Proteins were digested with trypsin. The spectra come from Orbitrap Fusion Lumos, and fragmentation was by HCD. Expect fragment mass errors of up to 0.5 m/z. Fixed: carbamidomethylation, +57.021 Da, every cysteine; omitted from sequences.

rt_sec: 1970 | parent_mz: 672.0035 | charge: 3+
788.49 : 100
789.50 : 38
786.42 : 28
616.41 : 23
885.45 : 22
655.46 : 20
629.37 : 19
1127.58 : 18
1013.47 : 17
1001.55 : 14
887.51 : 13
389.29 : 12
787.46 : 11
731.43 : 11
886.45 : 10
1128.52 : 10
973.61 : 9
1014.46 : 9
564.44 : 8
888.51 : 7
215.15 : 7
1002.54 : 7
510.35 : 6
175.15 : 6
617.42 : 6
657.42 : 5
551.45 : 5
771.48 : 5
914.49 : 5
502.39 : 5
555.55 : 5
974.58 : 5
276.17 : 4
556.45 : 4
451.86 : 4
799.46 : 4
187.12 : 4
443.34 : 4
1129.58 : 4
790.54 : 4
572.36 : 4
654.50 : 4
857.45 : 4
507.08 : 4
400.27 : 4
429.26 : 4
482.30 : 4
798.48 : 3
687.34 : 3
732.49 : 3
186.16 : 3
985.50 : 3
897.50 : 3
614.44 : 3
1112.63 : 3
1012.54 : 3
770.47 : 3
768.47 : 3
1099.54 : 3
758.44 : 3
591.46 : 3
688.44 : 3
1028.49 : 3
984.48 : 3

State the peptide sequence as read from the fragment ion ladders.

Since the precursor at m/z 672.0035 has charge 3+, its neutral mass is 2012.989 Da.

The y ladder begins at 19.018 (water plus a proton) and is read from the C-terminus:
y1 175.15: +156.13 = R
y2 276.17: +101.02 = T
y3 389.29: +113.12 = L/I
y4 502.39: +113.10 = L/I
y5 616.41: +114.02 = N
y6 731.43: +115.02 = D
y7 788.49: +57.06 = G
y8 887.51: +99.02 = V
y9 1001.55: +114.04 = N
From the last y ion to the intact peptide (MH+): 1012.45 = unidentified residues

From a start of one proton (1.007), the b ions read from the N-terminal end:
b2 215.15: +214.14 = perhaps D + V, or L/I + T (order unknown)
b 510.35: +295.20 = unidentified residues
b 657.42: +147.07 = F
b 786.42: +129.00 = E
b 885.45: +99.03 = V
b 1013.47: +128.02 = K/Q
b 1127.58: +114.11 = N

Sequence with mass gaps: [gap 214.14][gap 295.20]FEV(K/Q)NVGDNLLTR. L = Leu or Ile.

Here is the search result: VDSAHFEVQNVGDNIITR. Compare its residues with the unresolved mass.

214.14: VD, 214.095 by calculation
295.20: SAH, 295.128 by calculation
Peptide mass: 2012.992 Da (calculated).

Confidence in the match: 99%
Assigned peaks: 175.15 is y1 | 215.15 is b2 | 276.17 is y2 | 389.29 is y3 | 482.30 is a5 | 502.39 is y4 | 510.35 is b5 | 564.44 is b10^2 | 616.41 is y5 | 617.42 is y5 M+1 | 629.37 is a6 | 657.42 is b6 | 731.43 is y6 | 732.49 is y6 M+1 | 770.47 is y7-18 | 771.48 is y7-17 | 786.42 is b7 | 787.46 is b7 M+1 | 788.49 is y7 | 789.50 is y7 M+1 | 885.45 is b8 | 886.45 is b8 M+1 | 887.51 is y8 | 888.51 is y8 M+1 | 1001.55 is y9 | 1002.54 is y9 M+1 | 1013.47 is b9 | 1014.46 is b9 M+1 | 1112.63 is y10-17 | 1127.58 is b10 | 1128.52 is b10 M+1